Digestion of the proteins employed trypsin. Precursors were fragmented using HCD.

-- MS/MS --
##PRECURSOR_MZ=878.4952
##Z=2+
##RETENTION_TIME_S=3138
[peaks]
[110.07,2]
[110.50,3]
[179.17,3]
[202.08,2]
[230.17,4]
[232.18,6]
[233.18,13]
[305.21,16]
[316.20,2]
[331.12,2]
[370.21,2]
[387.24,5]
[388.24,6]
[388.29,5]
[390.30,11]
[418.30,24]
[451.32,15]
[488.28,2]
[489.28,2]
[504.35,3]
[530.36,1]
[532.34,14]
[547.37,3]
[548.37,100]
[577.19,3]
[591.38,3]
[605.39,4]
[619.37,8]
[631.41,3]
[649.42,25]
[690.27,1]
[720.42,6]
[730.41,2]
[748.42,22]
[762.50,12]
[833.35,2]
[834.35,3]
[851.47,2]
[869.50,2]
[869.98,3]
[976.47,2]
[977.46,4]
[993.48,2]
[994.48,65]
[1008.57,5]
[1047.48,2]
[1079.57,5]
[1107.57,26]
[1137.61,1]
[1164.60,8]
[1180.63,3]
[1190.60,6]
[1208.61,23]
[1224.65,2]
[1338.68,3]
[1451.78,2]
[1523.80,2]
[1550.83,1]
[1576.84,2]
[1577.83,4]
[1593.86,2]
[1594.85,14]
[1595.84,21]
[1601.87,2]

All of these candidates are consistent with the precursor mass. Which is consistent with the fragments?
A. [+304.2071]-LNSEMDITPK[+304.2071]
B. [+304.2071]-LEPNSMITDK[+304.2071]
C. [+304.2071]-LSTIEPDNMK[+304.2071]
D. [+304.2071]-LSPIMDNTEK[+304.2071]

The peptide is [+304.2071]-LNSEMDITPK[+304.2071] (A).

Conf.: 99%
Labelled peaks:
mz,ion
451.32,y1 +K[+304.2071]
548.37,y2 +P
649.42,y3 +T
762.50,y4 +I
1008.57,y6 +MD
1137.61,y7 +E
1224.65,y8 +S
1338.68,y9 +N
418.30,b1 +[+304.2071]-L
532.34,b2 +N
619.37,b3 +S
748.42,b4 +E
994.48,b6 +MD
1107.57,b7 +I
1208.61,b8 +T
530.36,y2-H2O
631.41,y3-H2O
730.41,b4-H2O
976.47,b6-H2O
977.46,b6-NH3
1190.60,b8-H2O
390.30,a1
504.35,a2
591.38,a3
720.42,a4
1079.57,a7
869.98,parent-NH3^2
202.08,NS internal
331.12,NSE internal
305.21,cleaved tag